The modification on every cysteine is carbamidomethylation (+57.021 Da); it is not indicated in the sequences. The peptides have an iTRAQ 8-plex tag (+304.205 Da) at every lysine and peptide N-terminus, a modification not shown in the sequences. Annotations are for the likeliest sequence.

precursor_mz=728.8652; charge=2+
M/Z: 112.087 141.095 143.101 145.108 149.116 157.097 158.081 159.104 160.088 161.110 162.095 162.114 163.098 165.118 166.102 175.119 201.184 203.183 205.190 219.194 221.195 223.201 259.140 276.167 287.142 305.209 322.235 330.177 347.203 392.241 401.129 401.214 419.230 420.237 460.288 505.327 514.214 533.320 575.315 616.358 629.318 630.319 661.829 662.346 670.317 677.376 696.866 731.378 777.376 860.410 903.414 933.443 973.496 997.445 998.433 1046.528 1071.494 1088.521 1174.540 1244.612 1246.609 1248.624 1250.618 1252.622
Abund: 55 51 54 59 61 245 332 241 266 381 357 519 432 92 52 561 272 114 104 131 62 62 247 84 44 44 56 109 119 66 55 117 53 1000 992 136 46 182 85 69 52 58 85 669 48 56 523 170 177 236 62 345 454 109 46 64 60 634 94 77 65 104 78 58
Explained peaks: y1 = 175.119, y2 = 276.167, y3 = 347.203, y4 = 460.288, y5 = 575.315, y6 = 662.346, y7 = 777.376, b1 = 420.237, b2 = 533.320, b6 = 997.445, y2-17 = 259.140, y3-17 = 330.177, y8-64 = 860.410, y9-64 = 973.496, b3-64 = 616.358, b6-64 = 933.443, b7-64 = 1046.528, a1 = 392.241, a2 = 505.327, p-64^2+ = 696.866, Imm-R-17 = 112.087
Potential peptides:
#1 DLM(ox)DSDLATR, 0.99
PTMs: oxidation on M3 | Chemical formula: C52[13C]7H101N16[15N]O23S | Calculated monoisotopic mass: 1455.7182 Da | Mass error: -1.6 ppm | Share of listed intensity explained: 51% | Backbone bonds with an ion: 9 of 9 | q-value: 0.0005 | Species: Phaeodactylum tricornutum | Neutral mass: 1455.716 Da | Residues whose order the peaks leave open: none

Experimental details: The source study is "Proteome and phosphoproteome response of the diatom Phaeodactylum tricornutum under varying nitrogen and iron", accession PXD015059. Sample: Phaeodactylum tricornutum. Conditions of this sample: material: cells. Enzymatic digestion was performed using trypsin. MS instrument: LTQ Orbitrap Velos.